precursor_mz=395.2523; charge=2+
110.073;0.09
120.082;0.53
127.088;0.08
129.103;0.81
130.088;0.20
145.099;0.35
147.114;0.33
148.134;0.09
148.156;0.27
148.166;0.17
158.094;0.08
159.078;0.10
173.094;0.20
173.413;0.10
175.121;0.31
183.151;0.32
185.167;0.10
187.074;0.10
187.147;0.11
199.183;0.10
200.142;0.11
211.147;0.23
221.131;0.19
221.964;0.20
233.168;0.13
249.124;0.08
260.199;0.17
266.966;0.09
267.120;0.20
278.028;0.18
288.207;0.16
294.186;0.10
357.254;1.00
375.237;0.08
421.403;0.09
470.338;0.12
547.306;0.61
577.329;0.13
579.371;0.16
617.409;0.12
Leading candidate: ATFIPLK - 99%
Modified residues: none | Calculated mass: 788.4796 Da | Precursor mass error: +13.2 ppm | Matched intensity: 45% | Backbone bonds with an ion: 5 of 6 | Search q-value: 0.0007 | Neutral mass: 788.490 Da | Stretches of unproven order: A1-T2
Peak annotations: 120.082 imm F, 129.103 y1-H2O, 130.088 y1-NH3, 145.099 a2, 147.114 y1, 173.094 b2, 260.199 y2, 357.254 y3, 470.338 y4, 617.409 y5

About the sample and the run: Enzyme: trypsin. Fragmentation: HCD; instrument: Orbitrap Fusion.